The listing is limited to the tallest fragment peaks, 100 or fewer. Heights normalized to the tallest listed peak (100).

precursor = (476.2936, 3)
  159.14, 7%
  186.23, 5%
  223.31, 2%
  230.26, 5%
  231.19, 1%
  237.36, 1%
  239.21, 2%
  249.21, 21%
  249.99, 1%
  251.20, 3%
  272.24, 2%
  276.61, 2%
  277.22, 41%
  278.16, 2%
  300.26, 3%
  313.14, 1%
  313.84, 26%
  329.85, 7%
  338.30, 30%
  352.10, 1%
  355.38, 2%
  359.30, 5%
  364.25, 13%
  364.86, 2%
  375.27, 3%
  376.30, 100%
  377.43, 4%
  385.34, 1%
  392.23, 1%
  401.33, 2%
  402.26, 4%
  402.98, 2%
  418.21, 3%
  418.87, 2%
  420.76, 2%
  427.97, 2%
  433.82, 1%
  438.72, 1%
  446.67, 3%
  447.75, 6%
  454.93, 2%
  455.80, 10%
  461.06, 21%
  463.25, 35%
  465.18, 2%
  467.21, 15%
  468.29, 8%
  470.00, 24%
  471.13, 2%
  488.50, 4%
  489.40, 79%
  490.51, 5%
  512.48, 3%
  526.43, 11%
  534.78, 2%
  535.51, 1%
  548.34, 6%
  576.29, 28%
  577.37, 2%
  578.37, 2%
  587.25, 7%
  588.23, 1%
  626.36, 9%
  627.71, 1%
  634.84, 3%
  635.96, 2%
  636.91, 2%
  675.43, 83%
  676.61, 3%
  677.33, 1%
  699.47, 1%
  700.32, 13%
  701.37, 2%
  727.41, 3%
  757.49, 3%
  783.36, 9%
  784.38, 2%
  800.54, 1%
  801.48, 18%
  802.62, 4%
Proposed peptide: (+229.16)-EDILTHLK(+229.16) (firm, 99%)
Modifications: a TMT 6/10/11-plex tag on the N-terminus and a TMT 6/10/11-plex tag on K8
Chemical formula: C59[13C]8H113N13[15N]2O18
Monoisotopic mass: 1425.8597 Da
Backbone bonds with an ion: 5 of 7
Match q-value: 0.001
Protein's organism: Paratrimastix pyriformis
Measured neutral mass: 1425.859 Da
Stretches of unproven order: E1-I3
Explained peaks:
m/z 376.30: y1
m/z 489.40: y2
m/z 626.36: y3
m/z 313.84: y3++
m/z 727.41: y4
m/z 364.25: y4++
m/z 587.25: b3
m/z 700.32: b4
m/z 801.48: b5
m/z 401.33: b5++
m/z 470.00: b6++
m/z 526.43: b7++
m/z 783.36: b5-H2O
m/z 377.43: y1 isotope
m/z 490.51: y2 isotope
m/z 588.23: b3 isotope
m/z 701.37: b4 isotope
m/z 784.38: b5-H2O isotope
m/z 802.62: b5 isotope

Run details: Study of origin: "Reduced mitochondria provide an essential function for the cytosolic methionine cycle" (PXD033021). Taxonomy: Paratrimastix pyriformis. Recorded for this sample: material: cells; tmt channels: differential centrifugation subcellular fractions (LOPIT). The enzyme used for digestion was trypsin. The measurements used Orbitrap Fusion as the mass spectrometer and CID for fragmentation. The fragment scans are low resolution (about ±0.5 m/z).